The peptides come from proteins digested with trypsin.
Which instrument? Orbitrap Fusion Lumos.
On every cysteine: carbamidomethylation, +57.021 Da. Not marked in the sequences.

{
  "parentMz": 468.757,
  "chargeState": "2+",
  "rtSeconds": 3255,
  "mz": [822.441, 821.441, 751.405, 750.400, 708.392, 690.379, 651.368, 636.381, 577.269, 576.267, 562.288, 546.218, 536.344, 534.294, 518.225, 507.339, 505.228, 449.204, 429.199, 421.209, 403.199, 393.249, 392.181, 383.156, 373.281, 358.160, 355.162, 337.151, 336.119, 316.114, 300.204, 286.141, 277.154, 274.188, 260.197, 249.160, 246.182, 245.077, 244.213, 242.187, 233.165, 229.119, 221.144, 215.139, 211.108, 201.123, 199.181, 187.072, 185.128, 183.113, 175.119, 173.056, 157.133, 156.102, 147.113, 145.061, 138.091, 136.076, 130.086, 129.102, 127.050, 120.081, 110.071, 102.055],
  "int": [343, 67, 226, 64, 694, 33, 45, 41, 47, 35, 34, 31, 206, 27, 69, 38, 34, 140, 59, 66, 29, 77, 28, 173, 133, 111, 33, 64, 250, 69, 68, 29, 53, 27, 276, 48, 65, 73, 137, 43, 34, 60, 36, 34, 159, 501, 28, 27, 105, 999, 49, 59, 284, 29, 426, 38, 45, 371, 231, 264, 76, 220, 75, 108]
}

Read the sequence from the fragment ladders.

The neutral mass of the precursor (m/z 468.757, 2+) is 935.499 Da.

y ladder as read from the C-terminus, with water plus a proton (19.018) as the base:
y1 147.113: +128.095 = K
y2 260.197: +113.084 = L/I
y3 373.281: +113.084 = L/I
y4 536.344: +163.063 = Y
y5 651.368: +115.024 = D
y6 708.392: +57.024 = G
MH+ - last y ion: 228.11 = maybe D + L/I, or E + V; order not shown

b fragments, read from the N-terminus, starting with one proton (1.007):
b2 229.119: +228.112 = maybe D + L/I, or E + V, or M + P; order not shown
b3 286.141: +57.022 = G

Partial sequence: <228.112>GDYLLK. L = Leu or Ile.

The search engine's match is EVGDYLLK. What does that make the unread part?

EV weighs 228.111, for the gap of 228.112.
Calculated mass 935.496 Da; observed 935.499 Da.

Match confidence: almost certain
Annotation: 147.113 -> y1+, 260.197 -> y2+, 373.281 -> y3+, 536.344 -> y4+, 651.368 -> y5+, 708.392 -> y6+, 229.119 -> b2+, 286.141 -> b3+, 129.102 -> y1-H2O+, 130.086 -> y1-NH3+, 242.187 -> y2-H2O+, 690.379 -> y6-H2O+, 211.108 -> b2-H2O+, 383.156 -> b4-H2O+, 546.218 -> b5-H2O+, 102.055 -> a1+, 201.123 -> a2+, 145.061 -> int. GD-CO, 173.056 -> int. GD, 249.160 -> int. YL-CO, 277.154 -> int. YL, 336.119 -> int. GDY, 392.181 -> int. DYL, 449.204 -> int. GDYL, 136.076 -> immonium Y
Apparently also in the isolation window: IADEIFVK [z=2] - 185.128 -> b2+, 246.182 -> y2+, 393.249 -> y3+, 429.199 -> b4+, 750.400 -> y6+, 821.441 -> y7+